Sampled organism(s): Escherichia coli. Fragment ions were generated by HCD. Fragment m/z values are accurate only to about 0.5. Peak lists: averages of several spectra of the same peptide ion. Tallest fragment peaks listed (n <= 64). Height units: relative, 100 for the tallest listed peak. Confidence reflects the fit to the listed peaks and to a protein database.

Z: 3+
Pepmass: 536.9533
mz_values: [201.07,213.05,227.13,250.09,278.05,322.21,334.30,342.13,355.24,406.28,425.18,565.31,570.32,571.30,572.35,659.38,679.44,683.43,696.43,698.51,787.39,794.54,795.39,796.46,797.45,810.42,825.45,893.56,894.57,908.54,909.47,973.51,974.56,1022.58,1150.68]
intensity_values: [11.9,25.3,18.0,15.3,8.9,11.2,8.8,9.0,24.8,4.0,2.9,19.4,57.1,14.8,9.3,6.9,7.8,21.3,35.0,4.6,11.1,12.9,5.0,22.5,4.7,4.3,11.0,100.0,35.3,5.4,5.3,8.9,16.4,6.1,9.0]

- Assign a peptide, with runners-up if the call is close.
  ETMPEKPLLFTFR
Estimated probability: 99%

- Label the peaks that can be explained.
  {"b(2)-18": 213.05, "y(2)": 322.21, "y(5)^2+": 342.13, "y(3)-17": 406.28, "y(4)": 570.32, "y(4) isotope": 571.30, "y(5)": 683.43, "y(6)": 796.46, "y(6) isotope": 797.45, "y(7)": 893.56, "y(7) isotope": 894.57, "b(8)-18": 908.54, "b(9)-17": 1022.58, "y(9)": 1150.68}

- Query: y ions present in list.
  y2, y4, y5, y6, y7 and y9.

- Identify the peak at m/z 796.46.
  That's y(6) at m/z 796.46, in other words the last 6 residues (LLFTFR), charge 1+.

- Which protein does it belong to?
  3-dehydroquinate dehydratase (aroD, P05194), residues 70 to 82.